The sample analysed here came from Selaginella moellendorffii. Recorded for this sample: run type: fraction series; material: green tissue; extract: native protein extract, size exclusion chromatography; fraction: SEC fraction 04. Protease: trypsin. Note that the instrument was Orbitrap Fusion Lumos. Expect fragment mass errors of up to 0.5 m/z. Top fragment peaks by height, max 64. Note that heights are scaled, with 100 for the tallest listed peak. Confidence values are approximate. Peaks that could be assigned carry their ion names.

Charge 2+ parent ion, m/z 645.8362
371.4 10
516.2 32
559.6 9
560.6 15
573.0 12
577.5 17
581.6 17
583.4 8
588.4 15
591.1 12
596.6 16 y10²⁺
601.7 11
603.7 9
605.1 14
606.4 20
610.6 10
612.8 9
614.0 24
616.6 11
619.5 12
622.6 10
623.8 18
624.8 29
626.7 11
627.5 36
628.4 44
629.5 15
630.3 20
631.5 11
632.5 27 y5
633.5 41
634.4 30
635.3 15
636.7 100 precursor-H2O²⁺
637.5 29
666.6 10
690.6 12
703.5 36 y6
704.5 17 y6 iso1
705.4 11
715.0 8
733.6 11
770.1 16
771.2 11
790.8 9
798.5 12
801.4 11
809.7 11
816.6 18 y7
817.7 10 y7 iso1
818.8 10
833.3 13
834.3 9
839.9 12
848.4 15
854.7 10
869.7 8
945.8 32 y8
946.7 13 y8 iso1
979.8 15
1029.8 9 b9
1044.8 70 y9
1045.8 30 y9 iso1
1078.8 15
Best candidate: VM(+15.99)VELAELQDK (near certain, 99%)
PTMs: oxidation on M2
Precursor error: +3.2 ppm
Matched intensity: 32%
Backbone bonds with an ion: 7 of 10